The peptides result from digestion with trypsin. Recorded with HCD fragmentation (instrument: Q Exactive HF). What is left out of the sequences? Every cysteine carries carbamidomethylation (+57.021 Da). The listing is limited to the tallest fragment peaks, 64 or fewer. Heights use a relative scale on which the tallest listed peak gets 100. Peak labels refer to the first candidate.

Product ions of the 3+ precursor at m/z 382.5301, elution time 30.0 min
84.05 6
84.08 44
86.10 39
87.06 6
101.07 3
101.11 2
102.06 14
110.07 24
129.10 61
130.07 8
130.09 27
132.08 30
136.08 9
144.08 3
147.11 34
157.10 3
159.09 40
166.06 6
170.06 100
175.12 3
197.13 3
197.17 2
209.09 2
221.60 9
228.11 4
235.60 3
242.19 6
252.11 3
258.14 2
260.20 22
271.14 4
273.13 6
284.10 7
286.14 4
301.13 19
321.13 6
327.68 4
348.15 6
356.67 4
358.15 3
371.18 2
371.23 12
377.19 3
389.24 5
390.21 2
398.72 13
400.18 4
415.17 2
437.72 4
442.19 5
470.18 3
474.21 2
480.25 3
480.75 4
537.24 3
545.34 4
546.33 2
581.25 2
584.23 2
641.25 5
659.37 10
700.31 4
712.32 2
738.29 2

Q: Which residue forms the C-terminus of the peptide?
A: The residue is lysine (K).

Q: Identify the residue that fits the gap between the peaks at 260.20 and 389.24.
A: Between the peaks lies a gap of 129.04, matching glutamate (E), for which the residue mass is 129.04.

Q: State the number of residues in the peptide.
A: It contains 9 residues.

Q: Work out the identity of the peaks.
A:
147.11	y1 +K
260.20	y2 +L
389.24	y3 +E
659.37	y6 +NGV
398.72	y7++ +H
480.25	y8++ +Y
301.13	b4++
129.10	y1-H2O
130.09	y1-NH3
242.19	y2-H2O
371.23	y3-H2O
390.21	y7-NH3++
584.23	b4-NH3
641.25	b5-NH3
321.13	b5-NH3++
157.10	internal GV
252.11	internal HN
271.14	internal NGV
286.14	internal GVE
400.18	internal NGVE
415.17	internal YHN
84.05	imm(E-H2O)
84.08	imm(K-NH3)
86.10	imm(L/I)
87.06	imm(N)
101.11	imm(K)
102.06	imm(E)
110.07	imm(H)
136.08	imm(Y)
159.09	imm(W)

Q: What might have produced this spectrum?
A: WYHNGVELK (0.99)

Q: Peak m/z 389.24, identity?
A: At m/z 389.24 the ion is y3, which denotes the last 3 residues (ELK), charge 1+.